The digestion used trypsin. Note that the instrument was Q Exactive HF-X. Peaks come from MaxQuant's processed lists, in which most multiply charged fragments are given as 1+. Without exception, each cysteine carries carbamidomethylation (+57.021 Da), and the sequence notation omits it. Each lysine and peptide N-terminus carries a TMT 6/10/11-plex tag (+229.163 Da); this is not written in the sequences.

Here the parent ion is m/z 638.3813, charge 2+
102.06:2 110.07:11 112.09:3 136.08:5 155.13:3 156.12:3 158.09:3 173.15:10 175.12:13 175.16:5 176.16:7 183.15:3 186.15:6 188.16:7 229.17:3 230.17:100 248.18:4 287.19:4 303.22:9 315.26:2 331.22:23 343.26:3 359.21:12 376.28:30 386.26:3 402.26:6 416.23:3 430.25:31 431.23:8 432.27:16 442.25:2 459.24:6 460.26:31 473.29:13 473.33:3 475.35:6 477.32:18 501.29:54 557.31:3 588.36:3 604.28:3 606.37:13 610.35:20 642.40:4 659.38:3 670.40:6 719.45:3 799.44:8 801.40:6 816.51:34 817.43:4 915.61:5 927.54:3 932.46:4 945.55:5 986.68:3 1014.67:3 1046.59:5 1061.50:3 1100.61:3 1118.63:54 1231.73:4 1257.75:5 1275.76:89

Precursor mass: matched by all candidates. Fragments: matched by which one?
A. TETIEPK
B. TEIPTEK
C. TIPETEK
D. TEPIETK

Option D. Compare the matched b and y ions: 6 for A, 7 for B, 5 for C and 11 for D.

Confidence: 99%
Peak identities: 102.06 Imm-E | 230.17 tag ion | 303.22 a1 | 331.22 b1 | 376.28 y1 | 432.27 a2 | 442.25 b2-H2O | 460.26 b2 | 477.32 y2 | 557.31 b3 | 588.36 y3-H2O | 606.37 y3 | 642.40 a4 | 670.40 b4 | 719.45 y4 | 799.44 b5 | 816.51 y5 | 927.54 y6-H2O | 945.55 y6 | 1275.76 precursor